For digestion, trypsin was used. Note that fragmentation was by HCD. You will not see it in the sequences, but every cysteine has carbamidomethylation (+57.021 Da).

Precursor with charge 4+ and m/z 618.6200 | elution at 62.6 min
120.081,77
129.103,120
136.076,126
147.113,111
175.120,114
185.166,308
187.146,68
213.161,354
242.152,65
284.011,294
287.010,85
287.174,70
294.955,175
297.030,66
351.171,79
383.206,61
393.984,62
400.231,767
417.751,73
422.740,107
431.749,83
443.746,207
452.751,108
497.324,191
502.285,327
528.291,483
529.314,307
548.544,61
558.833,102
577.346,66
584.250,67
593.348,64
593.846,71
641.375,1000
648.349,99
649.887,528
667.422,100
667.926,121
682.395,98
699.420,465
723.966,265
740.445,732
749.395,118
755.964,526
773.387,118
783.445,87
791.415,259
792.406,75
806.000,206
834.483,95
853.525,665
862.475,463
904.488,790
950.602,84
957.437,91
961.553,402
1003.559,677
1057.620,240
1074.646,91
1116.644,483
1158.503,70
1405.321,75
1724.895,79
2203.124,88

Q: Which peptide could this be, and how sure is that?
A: GASRLYTLVLVLQPQRVLLGM[Oxidation]K
How sure: near certain, 99%

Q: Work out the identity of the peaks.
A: y1 at 147.11; y3 at 351.17; y5 at 577.35; y9 at 1057.62; y9(2+) at 529.31; y10(2+) at 593.35; y11(2+) at 649.89; y12(2+) at 699.42; y13(2+) at 755.96; b6 at 648.35; b7 at 749.40; b8 at 862.48; b8(2+) at 431.75; b9 at 961.55; b10 at 1074.65; y1-H2O at 129.10; y3-CH4SO at 287.17; y11-NH3(2+) at 641.38; y12-CH4SO(2+) at 667.42; y13-CH4SO(2+) at 723.97; y15-NH3(2+) at 853.53; b8-H2O(2+) at 422.74; a8 at 834.48; internal QRVL at 497.32; imm. Y at 136.08; y10(2+) 13C at 593.85; y12-CH4SO(2+) 13C at 667.93